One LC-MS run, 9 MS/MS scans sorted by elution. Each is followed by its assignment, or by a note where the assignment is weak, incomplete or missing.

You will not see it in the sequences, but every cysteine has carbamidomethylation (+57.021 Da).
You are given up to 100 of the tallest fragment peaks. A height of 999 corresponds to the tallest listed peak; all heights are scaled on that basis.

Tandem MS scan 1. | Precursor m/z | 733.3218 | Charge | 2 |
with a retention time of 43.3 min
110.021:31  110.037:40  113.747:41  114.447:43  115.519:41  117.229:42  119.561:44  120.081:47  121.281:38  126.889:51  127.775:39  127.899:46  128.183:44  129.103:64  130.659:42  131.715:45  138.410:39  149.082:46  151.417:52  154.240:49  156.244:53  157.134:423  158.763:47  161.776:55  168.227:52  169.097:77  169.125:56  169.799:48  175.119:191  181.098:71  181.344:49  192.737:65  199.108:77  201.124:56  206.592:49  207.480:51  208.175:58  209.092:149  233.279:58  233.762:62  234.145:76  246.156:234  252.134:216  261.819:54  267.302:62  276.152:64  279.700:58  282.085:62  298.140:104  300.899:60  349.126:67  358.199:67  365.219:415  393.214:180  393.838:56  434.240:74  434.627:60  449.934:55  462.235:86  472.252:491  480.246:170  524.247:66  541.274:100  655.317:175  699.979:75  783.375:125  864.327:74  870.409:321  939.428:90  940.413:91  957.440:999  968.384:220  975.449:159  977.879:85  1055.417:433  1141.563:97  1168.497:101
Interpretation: EPAISSQNS[Phospho]PEAR
Confidence: 99%
Other candidates: -
Error: +3.0 ppm | Protein match: Transcription elongation factor A protein 1 (Tcea1, P10711) | Order not shown by the fragments: E1-A3, S6-S9, P10-E11
Assigned peaks: 169.097 PA internal, 175.119 y1, 199.108 a2, 201.124 IS internal, 209.092 b2-H2O, 246.156 y2, 298.140 b3, 393.214 b4-H2O, 472.252 y4, 480.246 b5-H2O, 541.274 y5-H3PO4, 655.317 y6-H3PO4, 783.375 y7-H3PO4, 864.327 y7-NH3, 870.409 y8-H3PO4, 957.440 y9-H3PO4, 968.384 y8, 1055.417 y9, 1141.563 y11-H3PO4, 1168.497 y10

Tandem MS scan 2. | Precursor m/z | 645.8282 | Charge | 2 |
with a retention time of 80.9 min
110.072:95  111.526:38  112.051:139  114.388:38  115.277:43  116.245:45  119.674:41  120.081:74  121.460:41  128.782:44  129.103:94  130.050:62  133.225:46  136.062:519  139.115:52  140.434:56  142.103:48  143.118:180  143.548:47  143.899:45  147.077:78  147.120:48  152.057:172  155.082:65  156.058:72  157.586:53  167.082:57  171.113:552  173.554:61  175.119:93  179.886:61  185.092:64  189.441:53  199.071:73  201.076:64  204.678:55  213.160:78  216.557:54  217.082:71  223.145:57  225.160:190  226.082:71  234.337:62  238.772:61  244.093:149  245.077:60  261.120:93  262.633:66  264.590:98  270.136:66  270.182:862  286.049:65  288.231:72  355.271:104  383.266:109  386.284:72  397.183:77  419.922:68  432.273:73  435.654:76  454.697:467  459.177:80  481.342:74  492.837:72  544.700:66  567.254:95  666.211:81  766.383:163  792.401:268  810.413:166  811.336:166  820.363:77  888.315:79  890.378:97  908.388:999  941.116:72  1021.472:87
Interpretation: AVVLPGGNATS[Phospho]PK
Confidence: 80%
Other candidates: AVVLPGGNAT[Phospho]SPK [10%]
The doubt is over which residue is modified.
Protein match: Zinc finger protein 687 (Znf687, Q9D2D7)
Assigned peaks (best match): 129.103 y1-H2O, 143.118 a2, 171.113 b2, 270.182 b3, 355.271 a4, 383.266 b4, 397.183 PGGNA internal, 454.697 y9 2+, 810.413 y9-H3PO4, 811.336 y8, 890.378 y9-H2O, 908.388 y9, 1021.472 y10

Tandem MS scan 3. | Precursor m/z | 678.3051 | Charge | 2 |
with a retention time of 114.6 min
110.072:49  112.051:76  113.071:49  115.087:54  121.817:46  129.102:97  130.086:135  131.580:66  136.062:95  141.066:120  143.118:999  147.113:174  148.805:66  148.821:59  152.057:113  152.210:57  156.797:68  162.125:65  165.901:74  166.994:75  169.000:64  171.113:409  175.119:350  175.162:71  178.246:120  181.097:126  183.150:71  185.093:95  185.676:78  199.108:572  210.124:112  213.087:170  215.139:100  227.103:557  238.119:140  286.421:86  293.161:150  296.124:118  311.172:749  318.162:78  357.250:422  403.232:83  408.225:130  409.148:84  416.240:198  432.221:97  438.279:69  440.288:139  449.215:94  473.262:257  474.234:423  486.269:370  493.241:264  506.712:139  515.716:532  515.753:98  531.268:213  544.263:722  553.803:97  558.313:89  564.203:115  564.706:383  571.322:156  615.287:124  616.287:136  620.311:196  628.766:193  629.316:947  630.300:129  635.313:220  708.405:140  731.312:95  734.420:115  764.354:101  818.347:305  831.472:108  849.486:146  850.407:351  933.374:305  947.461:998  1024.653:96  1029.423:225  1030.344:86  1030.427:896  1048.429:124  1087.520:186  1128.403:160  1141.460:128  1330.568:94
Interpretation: GIGT[Phospho]PPNTT[Phospho]PIK
Confidence: 95%
Other candidates: -
Error: +1.6 ppm | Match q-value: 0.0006 | Protein match: Histone-lysine N-methyltransferase NSD2 (Nsd2, Q8BVE8) | Order not shown by the fragments: G1-I2, G3-T4, P6-T8, P10-I11
Assigned peaks: 129.102 y1-H2O, 130.086 y1-NH3, 143.118 a2, 147.113 y1, 171.113 b2, 210.124 b3-H2O, 311.172 b4-H3PO4, 357.250 y3, 408.225 b5-H3PO4, 409.148 b4, 440.288 y4-H3PO4, 474.234 y8 2+, 515.753 y9-H3PO4 2+, 544.263 y10-H3PO4 2+, 629.316 precursor-H3PO4 2+, 818.347 b8, 849.486 y8-H3PO4, 850.407 y7, 947.461 y8, 1087.520 y10-H3PO4

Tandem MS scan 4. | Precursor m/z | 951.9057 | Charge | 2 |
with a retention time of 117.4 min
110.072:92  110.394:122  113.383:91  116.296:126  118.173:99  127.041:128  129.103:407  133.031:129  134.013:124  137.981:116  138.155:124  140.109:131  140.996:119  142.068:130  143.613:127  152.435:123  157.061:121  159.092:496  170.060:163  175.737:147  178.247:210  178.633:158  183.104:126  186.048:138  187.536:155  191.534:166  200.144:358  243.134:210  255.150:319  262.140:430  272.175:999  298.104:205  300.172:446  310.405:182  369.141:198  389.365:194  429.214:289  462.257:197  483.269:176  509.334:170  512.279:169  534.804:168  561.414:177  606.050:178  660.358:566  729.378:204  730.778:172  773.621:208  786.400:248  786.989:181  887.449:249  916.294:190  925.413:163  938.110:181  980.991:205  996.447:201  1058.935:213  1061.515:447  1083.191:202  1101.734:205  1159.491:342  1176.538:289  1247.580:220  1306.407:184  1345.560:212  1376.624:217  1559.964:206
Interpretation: WLEEADSSTGS[Phospho]PTSIDK
Confidence: 98%
Other candidates: -
Error: +1.9 ppm | Order not shown by the fragments: W1-L2, A5-D6, S7-S11, P12-T13, S14-I15, D16-K17
Assigned peaks: 129.103 y1-H2O, 159.092 Imm-W, 262.140 y2, 272.175 a2, 300.172 b2, 429.214 b3, 462.257 y4, 660.358 y6, 729.378 y7-H3PO4, 786.400 y8-H3PO4, 887.449 y9-H3PO4, 1061.515 y11-H3PO4, 1159.491 y11, 1176.538 y12-H3PO4, 1247.580 y13-H3PO4, 1345.560 y13, 1376.624 y14-H3PO4

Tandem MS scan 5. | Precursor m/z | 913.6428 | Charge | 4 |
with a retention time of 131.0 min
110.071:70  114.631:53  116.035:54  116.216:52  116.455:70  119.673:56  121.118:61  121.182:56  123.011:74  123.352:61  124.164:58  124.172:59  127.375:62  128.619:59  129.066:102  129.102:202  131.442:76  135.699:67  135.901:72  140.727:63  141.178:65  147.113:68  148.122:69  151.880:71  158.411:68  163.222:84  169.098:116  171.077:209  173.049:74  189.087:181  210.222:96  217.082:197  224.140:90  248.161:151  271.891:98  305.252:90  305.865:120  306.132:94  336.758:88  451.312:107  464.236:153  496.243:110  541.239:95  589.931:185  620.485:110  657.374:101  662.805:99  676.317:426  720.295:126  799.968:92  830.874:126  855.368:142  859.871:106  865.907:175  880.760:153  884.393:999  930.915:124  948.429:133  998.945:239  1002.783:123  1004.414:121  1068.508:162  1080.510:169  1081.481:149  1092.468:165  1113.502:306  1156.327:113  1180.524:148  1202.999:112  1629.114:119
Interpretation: TDPS[Phospho]LDLHS[Phospho]LSSIETQPAQEEHREDPDSETK
Confidence: 15%
Other candidates: TDPS[Phospho]LDLHSLS[Phospho]SIETQPAQEEHREDPDSETK [15%]; TDPS[Phospho]LDLHSLSS[Phospho]IETQPAQEEHREDPDSETK [15%]; TDPSLDLHS[Phospho]LS[Phospho]SIETQPAQEEHREDPDSETK [15%]; another sequence or form [40%]
The doubt is over which residue is modified.
Assigned peaks (best match): 110.071 Imm-H, 129.102 y1-H2O, 147.113 y1, 189.087 a2, 217.082 b2, 248.161 y2, 464.236 y4, 496.243 b5-H3PO4, 589.931 y15 3+, 676.317 y6, 884.393 y15 2+, 948.429 y16 2+, 998.945 y17 2+

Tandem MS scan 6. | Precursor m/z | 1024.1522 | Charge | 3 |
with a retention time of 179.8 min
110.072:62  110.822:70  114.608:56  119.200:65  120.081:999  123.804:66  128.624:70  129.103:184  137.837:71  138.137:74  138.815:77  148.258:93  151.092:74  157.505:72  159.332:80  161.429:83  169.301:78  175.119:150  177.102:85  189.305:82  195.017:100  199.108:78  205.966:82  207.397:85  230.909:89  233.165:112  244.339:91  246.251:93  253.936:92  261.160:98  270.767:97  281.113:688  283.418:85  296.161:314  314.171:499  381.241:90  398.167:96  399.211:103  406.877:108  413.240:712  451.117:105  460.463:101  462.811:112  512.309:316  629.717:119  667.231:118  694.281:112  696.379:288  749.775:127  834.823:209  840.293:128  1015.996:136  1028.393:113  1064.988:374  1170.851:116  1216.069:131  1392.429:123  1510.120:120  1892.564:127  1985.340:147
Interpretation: [Acetyl]-ATVVVEATEPEPSGSIGNPAASTS[Phospho]PSLSHR
Confidence: 35%
Other candidates: [Acetyl]-ATVVVEATEPEPSGSIGNPAAS[Phospho]TSPSLSHR [15%]; [Acetyl]-ATVVVEATEPEPSGSIGNPAAST[Phospho]SPSLSHR [5%]; another sequence or form [45%]
The doubt is over which residue is modified.
Assigned peaks (best match): 110.072 Imm-H, 175.119 y1, 296.161 b3-H2O, 314.171 b3, 399.211 y3, 413.240 b4, 512.309 b5, 696.379 y6, 1015.996 y21-H3PO4 2+, 1064.988 y21 2+

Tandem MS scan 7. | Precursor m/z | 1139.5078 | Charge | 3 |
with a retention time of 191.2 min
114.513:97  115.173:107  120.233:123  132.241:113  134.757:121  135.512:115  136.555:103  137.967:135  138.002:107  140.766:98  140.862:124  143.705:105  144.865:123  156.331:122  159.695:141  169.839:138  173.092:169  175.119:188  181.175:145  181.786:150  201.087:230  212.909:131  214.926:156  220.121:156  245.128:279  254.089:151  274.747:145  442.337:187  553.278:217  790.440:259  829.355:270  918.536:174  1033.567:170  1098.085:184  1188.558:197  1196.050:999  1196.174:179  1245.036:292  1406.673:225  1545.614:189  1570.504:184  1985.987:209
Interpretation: AEEEDLAAVPFLAS[Phospho]DNEEEEDDKGSTGSLIR
Confidence: 90%
Other candidates: -
Error: +5.5 ppm | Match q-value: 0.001 | Order not shown by the fragments: A1-E2, E3-A8, P10-E18, E19-D21, G24-I30
Assigned peaks: 173.092 a2, 175.119 y1, 201.087 b2, 790.440 y8, 829.355 b8, 918.536 y9, 1033.567 y10, 1196.050 y22-H3PO4 2+, 1245.036 y22 2+, 1406.673 y13

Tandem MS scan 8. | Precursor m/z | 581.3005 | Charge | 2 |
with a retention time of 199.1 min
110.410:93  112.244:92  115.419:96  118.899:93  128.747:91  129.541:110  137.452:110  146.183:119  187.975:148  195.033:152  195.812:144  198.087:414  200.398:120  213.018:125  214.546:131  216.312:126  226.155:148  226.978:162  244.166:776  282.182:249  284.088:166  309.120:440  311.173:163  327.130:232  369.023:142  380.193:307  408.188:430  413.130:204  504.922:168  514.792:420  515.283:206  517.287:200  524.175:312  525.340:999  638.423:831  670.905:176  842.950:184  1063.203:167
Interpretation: [Acetyl]-SS[Phospho]QVIPALPK
Confidence: 55%
Other candidates: [Acetyl]-S[Phospho]SQVIPALPK [35%]
The doubt is over which residue is modified.
Protein match: Fanconi anemia group G protein homolog (Fancg, Q9EQR6)
Assigned peaks (best match): 226.155 y2-H2O, 244.166 y2, 282.182 IPA internal, 327.130 b3-H3PO4, 524.175 b4, 525.340 y5, 638.423 y6

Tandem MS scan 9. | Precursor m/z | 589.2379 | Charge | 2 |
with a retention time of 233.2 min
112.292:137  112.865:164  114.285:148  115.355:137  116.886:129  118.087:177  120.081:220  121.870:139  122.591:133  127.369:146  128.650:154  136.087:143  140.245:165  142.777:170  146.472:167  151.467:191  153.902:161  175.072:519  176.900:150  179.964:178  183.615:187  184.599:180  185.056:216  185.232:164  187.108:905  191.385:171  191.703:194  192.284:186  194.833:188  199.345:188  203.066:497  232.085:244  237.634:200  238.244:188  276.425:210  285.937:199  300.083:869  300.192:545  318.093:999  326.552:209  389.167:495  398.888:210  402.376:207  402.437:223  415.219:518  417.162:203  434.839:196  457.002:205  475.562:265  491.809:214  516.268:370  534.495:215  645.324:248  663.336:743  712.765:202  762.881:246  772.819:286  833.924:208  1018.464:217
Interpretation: DSDVFTDLS[Phospho]V
Confidence: 95%
Other candidates: -
Error: +2.1 ppm | Protein match: Activating signal cointegrator 1 complex subunit 3 (Ascc3, E9PZJ8) | Order not shown by the fragments: D1-S2, F5-S9
Assigned peaks: 118.087 y1, 120.081 Imm-F, 175.072 a2, 185.056 b2-H2O, 187.108 y2-H3PO4, 203.066 b2, 300.083 b3-H2O, 300.192 y3-H3PO4, 318.093 b3, 389.167 a4, 415.219 y4-H3PO4, 417.162 b4, 516.268 y5-H3PO4, 663.336 y6-H3PO4

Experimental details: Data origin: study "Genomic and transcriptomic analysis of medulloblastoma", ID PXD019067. The sample analysed here came from Mus musculus. Primary cerebellar neural progenitor cells, trypsin digestion, phosphopeptide analysis; nano-LC (EASY-nLC 1200, PepMap C18, 260 min gradient) on Orbitrap Fusion Lumos, data-dependent HCD MS/MS, label-free; PEAKS Studio 8.5. Conditions of this sample: material: cerebellar neural progenitor cells (primary culture); extract: phosphopeptides. The protease here was trypsin.